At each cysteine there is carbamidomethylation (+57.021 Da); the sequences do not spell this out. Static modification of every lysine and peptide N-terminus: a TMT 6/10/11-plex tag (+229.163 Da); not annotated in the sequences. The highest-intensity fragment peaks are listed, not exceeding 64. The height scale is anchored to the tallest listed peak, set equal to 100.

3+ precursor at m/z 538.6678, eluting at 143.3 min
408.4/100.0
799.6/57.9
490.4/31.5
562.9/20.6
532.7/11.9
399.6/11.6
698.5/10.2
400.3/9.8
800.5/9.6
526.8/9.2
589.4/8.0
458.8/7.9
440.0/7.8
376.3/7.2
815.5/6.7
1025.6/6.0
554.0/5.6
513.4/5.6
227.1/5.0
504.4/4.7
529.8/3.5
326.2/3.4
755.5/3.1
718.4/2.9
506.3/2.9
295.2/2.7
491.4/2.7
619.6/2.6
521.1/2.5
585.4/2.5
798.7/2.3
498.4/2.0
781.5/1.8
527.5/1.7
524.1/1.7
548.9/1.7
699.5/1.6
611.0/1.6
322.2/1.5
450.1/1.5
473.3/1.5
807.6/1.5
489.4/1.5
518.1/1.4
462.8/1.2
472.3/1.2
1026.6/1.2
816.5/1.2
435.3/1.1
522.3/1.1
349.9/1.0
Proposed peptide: IEILTPEVNK (0.99)
Molecular formula: C68[13C]8H130N14[15N]2O21
Theoretical neutral mass: 1612.9806 Da
Backbone bonds with an ion: 7 of 9
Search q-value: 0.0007
Protein: Pre-mRNA-splicing factor 18 (PRPF18, Q99633)
Species: Homo sapiens
Precursor neutral mass: 1612.982 Da
Fragment ions:
408.4 → y5(2+)
799.6 → b5
490.4 → y2
562.9 → b8(2+) or y8-H2O(2+)
532.7 → precursor-H2O(3+)
698.5 → b4
400.3 → b5(2+)
800.5 → b5 isotope
589.4 → y3
458.8 → y6(2+)
440.0 → b6-H2O(2+)
376.3 → y1
815.5 → y5
1025.6 → b7
554.0 → b8-H2O(2+)
513.4 → b7(2+)
504.4 → b7-H2O(2+)
718.4 → y4
506.3 → y7-H2O(2+)
295.2 → y3(2+)
491.4 → y2 isotope
585.4 → b3
699.5 → b4 isotope
1026.6 → b7 isotope
816.5 → y5 isotope

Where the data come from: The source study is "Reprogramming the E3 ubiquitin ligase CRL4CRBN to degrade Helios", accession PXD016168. Biological source: Homo sapiens. Sample details: run type: fraction series; strain: Jurkat; material: cells; health: T-cell acute lymphoblastic leukemia cell line; time: 4 hours; tmt channels: vehicle (DMSO) x3, ALV1 1 µM, ALV2 1 µM; fraction: 7. Cleavage enzyme: trypsin. Instrument: Orbitrap Fusion Lumos; fragmentation: CID. Expect fragment mass errors of up to 0.5 m/z.